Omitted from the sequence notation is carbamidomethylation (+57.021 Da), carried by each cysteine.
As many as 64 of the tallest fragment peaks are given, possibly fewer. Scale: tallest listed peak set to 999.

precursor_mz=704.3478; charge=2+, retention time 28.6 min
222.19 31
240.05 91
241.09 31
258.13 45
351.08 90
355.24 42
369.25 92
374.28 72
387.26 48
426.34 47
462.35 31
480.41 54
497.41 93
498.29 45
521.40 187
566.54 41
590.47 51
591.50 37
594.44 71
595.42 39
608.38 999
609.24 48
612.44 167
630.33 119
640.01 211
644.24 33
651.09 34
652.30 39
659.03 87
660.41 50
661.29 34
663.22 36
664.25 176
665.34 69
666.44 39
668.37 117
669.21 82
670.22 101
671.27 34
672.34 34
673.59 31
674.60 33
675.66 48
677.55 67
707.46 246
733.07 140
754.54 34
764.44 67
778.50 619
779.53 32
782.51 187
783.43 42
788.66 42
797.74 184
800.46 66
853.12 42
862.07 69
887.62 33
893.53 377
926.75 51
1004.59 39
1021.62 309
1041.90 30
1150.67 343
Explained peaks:
374.28  y3+ +QAR
521.40  y4+ +F
608.38  y5+ +S
707.46  y6+ +V
778.50  y7+ +A
893.53  y8+ +D
1021.62  y9+ +Q
1150.67  y10+ +E
640.01  y11++ +K
258.13  b2+ +EK
387.26  b3+ +E
630.33  b5+ +QD
800.46  b7+ +AV
887.62  b8+ +S
590.47  y5-H2O+
1004.59  y9-NH3+
369.25  b3-H2O+
497.41  b4-H2O+
612.44  b5-H2O+
782.51  b7-H2O+
609.24  y5+ isotope
779.53  y7+ isotope
Candidates:
1) EKEQDAVSFQAR: 99%
Molecular formula: C59H94N18O22
Calculated monoisotopic mass: 1406.6790 Da
Share of listed intensity explained: 64%
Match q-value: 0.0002

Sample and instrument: Proteins were cut into peptides with trypsin. Fragments were measured at unit resolution, so match them within 0.5 m/z.